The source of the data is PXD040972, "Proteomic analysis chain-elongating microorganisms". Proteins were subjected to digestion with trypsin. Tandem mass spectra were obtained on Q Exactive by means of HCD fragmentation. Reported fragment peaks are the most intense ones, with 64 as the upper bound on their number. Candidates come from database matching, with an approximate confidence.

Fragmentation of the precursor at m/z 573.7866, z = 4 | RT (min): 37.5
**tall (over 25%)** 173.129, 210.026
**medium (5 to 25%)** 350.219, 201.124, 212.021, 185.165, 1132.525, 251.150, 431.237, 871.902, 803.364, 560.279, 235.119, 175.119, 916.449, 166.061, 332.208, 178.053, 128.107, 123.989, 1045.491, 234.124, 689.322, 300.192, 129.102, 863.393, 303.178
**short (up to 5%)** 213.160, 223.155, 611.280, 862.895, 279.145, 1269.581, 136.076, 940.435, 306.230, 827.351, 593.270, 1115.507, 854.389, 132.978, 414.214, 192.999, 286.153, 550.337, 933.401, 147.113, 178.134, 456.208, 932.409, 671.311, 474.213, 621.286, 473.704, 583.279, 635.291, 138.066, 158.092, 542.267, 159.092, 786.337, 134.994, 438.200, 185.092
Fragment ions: 175.119 -> y1 +R, 303.178 -> y2 +Q, 431.237 -> y3 +Q, 560.279 -> y4 +E, 689.322 -> y5 +E, 803.364 -> y6 +N, 916.449 -> y7 +L, 1045.491 -> y8 +E, 1132.525 -> y9 +S, 1269.581 -> y10 +H, 635.291 -> y10++, 871.902 -> y15++, 940.435 -> y16++ +H, 201.124 -> b2 +SL, 300.192 -> b3 +V, 550.337 -> b5 +IH, 158.092 -> y1-NH3, 286.153 -> y2-NH3, 414.214 -> y3-NH3, 542.267 -> y4-H2O, 671.311 -> y5-H2O, 786.337 -> y6-NH3, 1115.507 -> y9-NH3, 862.895 -> y15-H2O++, 863.393 -> y15-NH3++, 173.129 -> a2, 185.092 -> int. PS, 185.165 -> int. LV-CO, 213.160 -> int. LV, 223.155 -> int. IH-CO, 235.119 -> int. HP, 251.150 -> int. IH, 350.219 -> int. VIH, 611.280 -> int. PSSTTH
Interpretation: SLVIHPSSTTHSELNEEQQR
Reliability: high
Other possibilities: none close
Mods: none
Share of listed intensity explained: 61%
Backbone bonds with an ion: 14 of 19
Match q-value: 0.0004